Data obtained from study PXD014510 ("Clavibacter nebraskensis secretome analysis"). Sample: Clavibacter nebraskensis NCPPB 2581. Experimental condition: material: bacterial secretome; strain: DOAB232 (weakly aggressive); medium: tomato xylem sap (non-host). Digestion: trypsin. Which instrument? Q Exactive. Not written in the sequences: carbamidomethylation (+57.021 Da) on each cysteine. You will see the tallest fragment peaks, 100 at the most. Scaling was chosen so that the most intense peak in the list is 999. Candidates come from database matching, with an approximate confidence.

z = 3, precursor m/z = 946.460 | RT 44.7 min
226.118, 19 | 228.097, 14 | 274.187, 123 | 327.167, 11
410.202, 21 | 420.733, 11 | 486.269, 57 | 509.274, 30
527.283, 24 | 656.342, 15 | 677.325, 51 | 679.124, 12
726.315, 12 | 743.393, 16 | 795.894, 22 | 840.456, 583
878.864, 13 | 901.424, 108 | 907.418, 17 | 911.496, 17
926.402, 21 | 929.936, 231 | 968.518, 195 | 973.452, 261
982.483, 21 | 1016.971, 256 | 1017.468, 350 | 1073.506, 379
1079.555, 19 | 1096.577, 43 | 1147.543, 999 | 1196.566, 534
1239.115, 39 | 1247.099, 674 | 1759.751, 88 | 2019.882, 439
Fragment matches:
274.19 → y2
486.27 → y4
743.39 → y7
840.46 → y8
420.73 → y8(2+)
911.50 → y9
968.52 → y10
1096.58 → y11
901.42 → y17(2+)
929.94 → y18(2+)
973.45 → y19(2+)
1016.97 → y20(2+)
1073.51 → y21(2+)
1196.57 → y23(2+)
1247.10 → y24(2+)
1079.56 → y11-17
228.10 → b3-18
327.17 → b4-18
527.28 → b6-18
226.12 → int(GAP)
1017.47 → y20(2+) isotope
Assignment: GSTVTVFISSGPDQSQQQGAPGTVPDVR, carrying a sodium ion in place of a proton (+21.982 Da) at an undetermined site, 90%
Organism: Clavibacter nebraskensis
Measured neutral mass: 2836.358 Da